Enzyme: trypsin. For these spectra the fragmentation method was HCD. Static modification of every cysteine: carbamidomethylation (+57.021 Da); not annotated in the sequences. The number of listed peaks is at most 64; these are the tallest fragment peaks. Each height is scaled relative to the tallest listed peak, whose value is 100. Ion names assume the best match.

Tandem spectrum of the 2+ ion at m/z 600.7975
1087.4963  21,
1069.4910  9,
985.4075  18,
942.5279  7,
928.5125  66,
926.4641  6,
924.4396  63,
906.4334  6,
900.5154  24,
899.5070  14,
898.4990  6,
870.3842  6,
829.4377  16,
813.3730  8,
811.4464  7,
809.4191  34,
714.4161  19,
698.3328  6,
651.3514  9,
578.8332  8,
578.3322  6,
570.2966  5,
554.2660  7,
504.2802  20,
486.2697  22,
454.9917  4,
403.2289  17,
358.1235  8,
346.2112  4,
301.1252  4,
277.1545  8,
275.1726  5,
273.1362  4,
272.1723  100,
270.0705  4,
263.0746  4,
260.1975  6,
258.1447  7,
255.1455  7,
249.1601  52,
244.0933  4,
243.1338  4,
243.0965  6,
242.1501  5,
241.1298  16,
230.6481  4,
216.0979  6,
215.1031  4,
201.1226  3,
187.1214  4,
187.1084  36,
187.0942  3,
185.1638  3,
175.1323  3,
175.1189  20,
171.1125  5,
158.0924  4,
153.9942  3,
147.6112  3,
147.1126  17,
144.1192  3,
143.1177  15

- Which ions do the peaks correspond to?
  * 147.1126 = y1
* 249.1601 = a2
* 258.1447 = y2-NH3
* 275.1726 = y2
* 277.1545 = b2
* 346.2112 = y3
* 403.2289 = y4
* 486.2697 = y5-H2O
* 504.2802 = y5
* 651.3514 = y6
* 809.4191 = y8
* 906.4334 = y9-H2O
* 924.4396 = y9
* 1069.4910 = y10-H2O
* 1087.4963 = y10

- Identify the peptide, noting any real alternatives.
  IYDGTFTGAQK
Match confidence: 0.99
Other candidates: none
Further peaks fit a co-eluting peptide: TRIDLTVEPR, charge 2, m/z 600.34; its peaks: y1 175.1189, y2 272.1723, y6 714.4161, y7 829.4377, b8 928.5125, y8 942.5279